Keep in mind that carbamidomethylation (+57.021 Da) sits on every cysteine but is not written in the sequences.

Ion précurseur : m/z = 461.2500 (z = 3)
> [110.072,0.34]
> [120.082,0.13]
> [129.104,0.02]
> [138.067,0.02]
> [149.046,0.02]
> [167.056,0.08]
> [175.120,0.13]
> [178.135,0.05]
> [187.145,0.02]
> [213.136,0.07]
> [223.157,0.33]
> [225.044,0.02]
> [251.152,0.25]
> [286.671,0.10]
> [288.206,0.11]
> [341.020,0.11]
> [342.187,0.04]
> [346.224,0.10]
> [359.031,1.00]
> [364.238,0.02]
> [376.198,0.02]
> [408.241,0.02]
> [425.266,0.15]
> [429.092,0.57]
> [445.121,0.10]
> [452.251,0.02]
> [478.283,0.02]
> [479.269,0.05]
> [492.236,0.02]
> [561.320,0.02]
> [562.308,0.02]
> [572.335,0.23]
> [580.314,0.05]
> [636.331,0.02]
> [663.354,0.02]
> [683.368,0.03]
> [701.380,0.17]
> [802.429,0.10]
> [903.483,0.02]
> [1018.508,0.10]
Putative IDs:
- HILN[+0.9840]TTEFHLR - high
Formula: C62H96N18O18; Theoretical neutral mass: 1380.7150 Da; Backbone bonds with an ion: 9 of 10; Protein match: WD repeat-containing protein WRAP73 (WRAP73, Q9P2S5); Residues: 105-115; Protein's organism: Homo sapiens; Neutral mass: 1380.728 Da
Labelled peaks: H immonium = 110.072, F immonium = 120.082, y1 = 175.120, y3++ = 213.136, a2 = 223.157, b2 = 251.152, y4++ = 286.671, y2 = 288.206, y5-H2O++ = 342.187, b3-H2O = 346.224, b3 = 364.238, y3-NH3 = 408.241, y3 = 425.266, b4 = 479.269, b5-H2O = 562.308, y4 = 572.335, b5 = 580.314, b6-H2O = 663.354, y5-H2O = 683.368, y5 = 701.380, y6 = 802.429, y7 = 903.483, y8 = 1018.508

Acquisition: The specimen is from Homo sapiens. Proteins were cut into peptides with trypsin. Precursor fragmentation: HCD.